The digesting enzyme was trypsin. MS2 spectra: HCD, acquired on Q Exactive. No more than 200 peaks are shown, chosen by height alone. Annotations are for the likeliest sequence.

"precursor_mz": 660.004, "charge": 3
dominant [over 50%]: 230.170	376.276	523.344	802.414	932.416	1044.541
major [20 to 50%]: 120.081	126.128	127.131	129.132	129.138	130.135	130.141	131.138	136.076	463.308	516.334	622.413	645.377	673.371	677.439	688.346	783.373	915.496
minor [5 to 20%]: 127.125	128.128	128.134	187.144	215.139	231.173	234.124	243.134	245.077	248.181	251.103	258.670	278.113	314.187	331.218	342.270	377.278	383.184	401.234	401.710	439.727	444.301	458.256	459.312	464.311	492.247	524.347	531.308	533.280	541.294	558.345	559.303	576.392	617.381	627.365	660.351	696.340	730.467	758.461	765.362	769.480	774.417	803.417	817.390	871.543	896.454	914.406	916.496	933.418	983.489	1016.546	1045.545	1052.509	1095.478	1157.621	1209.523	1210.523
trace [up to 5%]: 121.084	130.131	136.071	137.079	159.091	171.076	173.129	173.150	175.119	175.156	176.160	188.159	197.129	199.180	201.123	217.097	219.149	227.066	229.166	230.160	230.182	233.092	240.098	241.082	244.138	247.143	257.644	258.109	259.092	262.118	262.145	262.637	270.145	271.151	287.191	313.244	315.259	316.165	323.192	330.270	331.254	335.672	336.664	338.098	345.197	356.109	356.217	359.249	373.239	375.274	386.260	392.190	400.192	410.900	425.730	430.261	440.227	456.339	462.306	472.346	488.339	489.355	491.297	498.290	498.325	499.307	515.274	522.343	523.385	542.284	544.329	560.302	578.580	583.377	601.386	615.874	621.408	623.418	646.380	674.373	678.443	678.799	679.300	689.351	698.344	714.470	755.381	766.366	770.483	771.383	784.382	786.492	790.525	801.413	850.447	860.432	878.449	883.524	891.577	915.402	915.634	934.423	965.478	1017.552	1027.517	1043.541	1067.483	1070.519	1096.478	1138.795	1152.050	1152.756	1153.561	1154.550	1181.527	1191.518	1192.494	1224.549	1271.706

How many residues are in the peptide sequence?
The peptide is 13 residues long.

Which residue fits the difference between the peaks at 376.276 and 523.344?
The step is 147.068; phenylalanine (F) has residue mass 147.068 and matches it.

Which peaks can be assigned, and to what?
376.276 (y1 +K[+229.1629]), 523.344 (y2 +F), 622.413 (y3 +V), 769.480 (y4 +F), 883.524 (y5 +N), 287.191 (b1 +[+229.1629]-G), 401.234 (b2 +N), 458.256 (b3 +G), 559.303 (b4 +T), 688.346 (b5 +E), 817.390 (b6 +E), 932.416 (b7 +D), 1095.478 (b8 +Y), 1209.523 (b9 +N), 359.249 (y1-NH3), 541.294 (b4-H2O), 914.406 (b7-H2O), 1191.518 (b9-H2O), 1192.494 (b9-NH3), 373.239 (a2), 430.261 (a3), 531.308 (a4), 660.351 (a5), 1067.483 (a8), 1181.527 (a9), 120.081 (imm(F)), 136.076 (imm(Y)), 230.170 (cleaved tag), 126.128 (reporter), 127.125 (reporter), 127.131 (reporter), 128.128 (reporter), 128.134 (reporter), 129.132 (reporter), 129.138 (reporter), 130.131 (reporter), 130.135 (reporter), 130.141 (reporter), 131.138 (reporter), 121.084 (imm(F) M+1), 137.079 (imm(Y) M+1), 231.173 (cleaved tag M+1), 377.278 (y1 M+1), 524.347 (y2 M+1), 560.302 (b4 M+1), 623.418 (y3 M+1), 689.351 (b5 M+1), 770.483 (y4 M+1), 915.402 (b7-H2O M+1), 933.418 (b7 M+1), 934.423 (b7 M+2), 1096.478 (b8 M+1), 1210.523 (b9 M+1)

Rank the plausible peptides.
[+229.1629]-GNGTEEDYNFVFK[+229.1629] (firm)

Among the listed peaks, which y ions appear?
y1, y2, y3, y4 and y5.

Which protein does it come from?
Ras-related protein Rab-25 (RAB25, P57735), residues 2 to 14.